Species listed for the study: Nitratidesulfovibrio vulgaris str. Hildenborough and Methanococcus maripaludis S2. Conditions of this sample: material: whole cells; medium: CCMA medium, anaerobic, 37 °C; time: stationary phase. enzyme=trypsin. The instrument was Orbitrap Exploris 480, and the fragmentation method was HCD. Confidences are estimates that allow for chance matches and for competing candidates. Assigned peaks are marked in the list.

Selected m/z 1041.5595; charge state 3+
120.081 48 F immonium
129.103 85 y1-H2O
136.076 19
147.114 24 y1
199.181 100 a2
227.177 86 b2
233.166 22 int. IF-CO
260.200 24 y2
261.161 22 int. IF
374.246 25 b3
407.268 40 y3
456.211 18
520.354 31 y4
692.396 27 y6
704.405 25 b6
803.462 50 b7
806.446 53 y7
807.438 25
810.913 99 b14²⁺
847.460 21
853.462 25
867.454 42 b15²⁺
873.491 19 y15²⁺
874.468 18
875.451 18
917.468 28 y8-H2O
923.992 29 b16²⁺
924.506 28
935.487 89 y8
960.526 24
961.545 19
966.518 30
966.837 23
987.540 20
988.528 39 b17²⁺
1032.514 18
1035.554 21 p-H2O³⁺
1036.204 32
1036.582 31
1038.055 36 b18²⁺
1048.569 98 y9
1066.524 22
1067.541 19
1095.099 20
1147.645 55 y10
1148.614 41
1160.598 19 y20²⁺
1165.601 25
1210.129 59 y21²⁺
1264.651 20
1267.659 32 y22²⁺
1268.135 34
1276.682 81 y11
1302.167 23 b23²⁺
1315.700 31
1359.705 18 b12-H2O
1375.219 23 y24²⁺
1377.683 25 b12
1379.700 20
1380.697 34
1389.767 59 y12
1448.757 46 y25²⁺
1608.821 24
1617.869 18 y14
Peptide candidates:
* IIFSKDVSEETQKDIIEVLENGDIFLK, probability 99%
Mods: none | Calculated mass: 3121.6435 Da | Matched intensity: 71% | Species: Methanococcus maripaludis